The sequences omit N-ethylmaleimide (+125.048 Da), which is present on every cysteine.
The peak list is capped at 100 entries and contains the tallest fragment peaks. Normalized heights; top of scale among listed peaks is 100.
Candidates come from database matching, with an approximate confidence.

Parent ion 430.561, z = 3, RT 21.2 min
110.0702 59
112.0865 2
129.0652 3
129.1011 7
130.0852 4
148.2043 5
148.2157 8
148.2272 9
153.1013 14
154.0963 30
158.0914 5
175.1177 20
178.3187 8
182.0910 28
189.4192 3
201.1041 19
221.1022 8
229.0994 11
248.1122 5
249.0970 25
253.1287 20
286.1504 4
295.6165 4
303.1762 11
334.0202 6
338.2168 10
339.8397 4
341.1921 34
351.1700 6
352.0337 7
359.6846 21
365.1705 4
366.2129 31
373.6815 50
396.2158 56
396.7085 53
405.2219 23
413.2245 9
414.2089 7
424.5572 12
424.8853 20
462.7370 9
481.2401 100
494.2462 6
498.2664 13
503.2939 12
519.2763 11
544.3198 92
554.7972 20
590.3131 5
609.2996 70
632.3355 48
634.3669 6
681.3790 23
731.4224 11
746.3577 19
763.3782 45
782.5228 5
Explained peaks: no ion series assigned
Assignment: no peptide assigned
Neutral mass: 1288.661 Da

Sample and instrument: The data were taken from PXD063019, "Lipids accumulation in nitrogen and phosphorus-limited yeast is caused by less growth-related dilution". Species in the dataset: Yarrowia lipolytica and Rhodotorula toruloides. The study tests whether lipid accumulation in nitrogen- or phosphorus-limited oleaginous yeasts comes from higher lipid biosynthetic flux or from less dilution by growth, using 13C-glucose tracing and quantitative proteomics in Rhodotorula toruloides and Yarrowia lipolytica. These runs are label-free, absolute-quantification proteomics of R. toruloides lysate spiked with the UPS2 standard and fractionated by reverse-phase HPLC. Experimental condition: strain: IFO0880; material: cells; method: label-free data-dependent acquisition, Orbitrap Fusion Lumos. Protein cleavage by trypsin. For these spectra the fragmentation method was HCD.